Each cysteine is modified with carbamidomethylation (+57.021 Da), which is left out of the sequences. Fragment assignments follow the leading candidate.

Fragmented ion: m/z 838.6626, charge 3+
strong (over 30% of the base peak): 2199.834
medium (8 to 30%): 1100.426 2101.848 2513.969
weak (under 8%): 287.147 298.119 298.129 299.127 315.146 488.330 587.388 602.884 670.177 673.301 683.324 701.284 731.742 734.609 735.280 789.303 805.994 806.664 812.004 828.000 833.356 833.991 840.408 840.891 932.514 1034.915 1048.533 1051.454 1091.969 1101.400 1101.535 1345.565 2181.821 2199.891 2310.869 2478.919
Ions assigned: [(587.39, "y5"), (932.51, "y9"), (2199.83, "y18"), (1100.43, "y18++"), (315.15, "b2"), (2101.85, "y18-H3PO4"), (2181.82, "y18-H2O"), (2310.87, "y19-NH3"), (298.12, "b2-NH3"), (287.15, "a2"), (805.99, "precursor-H3PO4+++"), (2513.97, "precursor")]
Possible peptides:
1. WQPDT[Phospho]EEEY[Phospho]EDSSGNVVNKK (confidence 50%)
Observed mass: 2512.966 Da

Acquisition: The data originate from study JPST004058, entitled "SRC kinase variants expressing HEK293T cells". The sample originates from Homo sapiens. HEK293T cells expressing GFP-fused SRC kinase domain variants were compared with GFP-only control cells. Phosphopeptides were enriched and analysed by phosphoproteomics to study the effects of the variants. Sample details: strain: HEK293T; material: cell lysate; extract: TiO2 phosphopeptide enrichment. Peptides were produced with trypsin as the protease.